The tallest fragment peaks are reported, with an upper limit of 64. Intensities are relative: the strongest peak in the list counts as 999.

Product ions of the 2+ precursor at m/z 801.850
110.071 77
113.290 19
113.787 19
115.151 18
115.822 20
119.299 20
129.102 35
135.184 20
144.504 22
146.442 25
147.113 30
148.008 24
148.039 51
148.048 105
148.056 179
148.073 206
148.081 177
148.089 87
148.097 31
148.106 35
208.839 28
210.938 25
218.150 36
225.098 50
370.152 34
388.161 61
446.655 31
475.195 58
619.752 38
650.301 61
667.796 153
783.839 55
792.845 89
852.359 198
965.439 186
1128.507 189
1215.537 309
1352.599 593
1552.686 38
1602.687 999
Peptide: YSHSYLSDSDTEAK, probability 0.99
Calculated mass: 1601.6845 Da; Bond coverage: 8 of 13; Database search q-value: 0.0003
Peaks accounted for: 1602.687 = parent | 1352.599 = y12 | 1215.537 = y11 | 852.359 = y8 | 1128.507 = y10 | 965.439 = y9 | 667.796 = y12-H2O 2+ | 792.845 = parent-H2O 2+ | 110.071 = imm. H | 650.301 = y6 | 388.161 = b3 | 475.195 = b4 | 225.098 = internal-SH | 619.752 = b11-H2O 2+ | 218.150 = y2 | 129.102 = y1-H2O | 370.152 = b3-H2O | 147.113 = y1

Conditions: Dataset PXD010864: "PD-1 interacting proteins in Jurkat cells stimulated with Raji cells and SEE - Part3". The sample was taken from Homo sapiens. The sample: strain: Jurkat T cells with Raji B cells; material: cell lysate; extract: Strep-Tactin affinity purification of PD-1 complexes. The proteins underwent trypsin digestion. Run on Orbitrap Fusion Lumos. These are deconvoluted peaks, so an ion of higher charge, the precursor included, can appear at its 1+ m/z.